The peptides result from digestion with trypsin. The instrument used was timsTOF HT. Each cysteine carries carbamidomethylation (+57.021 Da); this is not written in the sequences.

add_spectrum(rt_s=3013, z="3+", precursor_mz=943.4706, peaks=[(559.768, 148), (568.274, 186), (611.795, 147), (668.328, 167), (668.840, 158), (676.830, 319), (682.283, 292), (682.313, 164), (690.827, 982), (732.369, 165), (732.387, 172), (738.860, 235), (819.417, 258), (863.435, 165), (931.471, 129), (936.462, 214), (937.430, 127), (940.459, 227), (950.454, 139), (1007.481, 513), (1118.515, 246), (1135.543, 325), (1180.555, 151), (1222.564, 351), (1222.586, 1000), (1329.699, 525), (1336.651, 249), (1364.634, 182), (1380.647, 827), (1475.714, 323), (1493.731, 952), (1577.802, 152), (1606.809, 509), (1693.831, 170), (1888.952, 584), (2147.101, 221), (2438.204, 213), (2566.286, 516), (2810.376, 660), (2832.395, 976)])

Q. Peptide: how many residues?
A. The peptide is 24 residues long.

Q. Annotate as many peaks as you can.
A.
732.387	y6
819.417	y7 +S
950.454	y8 +M
1007.481	y9 +G
1135.543	y10 +Q
568.274	y10^2
1222.564	y11 +S
611.795	y11^2
668.328	y12^2 +I
1577.802	y14 +EL
2147.101	y19
2438.204	y21 +QY
2566.286	y22 +Q
682.283	b5
1180.555	b9
1380.647	b11 +AE
690.827	b11^2
1493.731	b12 +L
1606.809	b13 +I
1693.831	b14 +S
1118.515	y10-17
559.768	y10-17^2
682.313	b11-17^2
1475.714	b12-18
738.860	b12-17^2

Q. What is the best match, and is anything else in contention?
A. FDQQYKQEIAELISQGMSEEQAKK
Assignment confidence: 0.99

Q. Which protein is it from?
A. Arginine--tRNA ligase (argS, A0A3M7TKI0), residues 197 to 220.

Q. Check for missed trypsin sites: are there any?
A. The count is 2, after K6 and K23.

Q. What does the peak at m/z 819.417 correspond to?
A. The m/z 819.417 peak is y7, meaning the last 7 residues (SEEQAKK), charge 1+.

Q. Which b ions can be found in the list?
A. b5, b9, b11, b12, b13 and b14.